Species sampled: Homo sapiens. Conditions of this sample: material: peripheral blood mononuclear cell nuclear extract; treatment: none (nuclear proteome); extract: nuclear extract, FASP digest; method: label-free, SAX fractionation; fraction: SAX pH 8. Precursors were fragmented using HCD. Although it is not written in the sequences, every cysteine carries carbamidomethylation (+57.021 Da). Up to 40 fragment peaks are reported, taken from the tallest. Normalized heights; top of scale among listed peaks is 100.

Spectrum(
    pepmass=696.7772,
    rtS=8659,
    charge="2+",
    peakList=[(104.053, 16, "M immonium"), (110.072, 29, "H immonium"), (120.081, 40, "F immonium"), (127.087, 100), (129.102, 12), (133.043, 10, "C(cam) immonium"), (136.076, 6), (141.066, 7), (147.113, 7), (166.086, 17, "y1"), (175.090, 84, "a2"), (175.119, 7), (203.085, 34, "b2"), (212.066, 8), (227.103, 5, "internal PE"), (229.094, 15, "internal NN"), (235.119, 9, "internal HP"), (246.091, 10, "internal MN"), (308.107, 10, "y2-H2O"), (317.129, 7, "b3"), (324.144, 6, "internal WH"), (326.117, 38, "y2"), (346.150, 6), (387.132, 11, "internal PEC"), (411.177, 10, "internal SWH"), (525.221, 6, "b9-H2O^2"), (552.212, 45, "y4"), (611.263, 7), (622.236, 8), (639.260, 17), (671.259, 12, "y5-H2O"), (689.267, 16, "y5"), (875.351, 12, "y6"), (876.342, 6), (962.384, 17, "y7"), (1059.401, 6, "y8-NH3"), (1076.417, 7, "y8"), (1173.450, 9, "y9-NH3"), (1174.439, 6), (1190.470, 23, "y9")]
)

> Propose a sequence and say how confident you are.
AMNNSWHPECF
ID confidence: secure, 99%
Runners-up: none found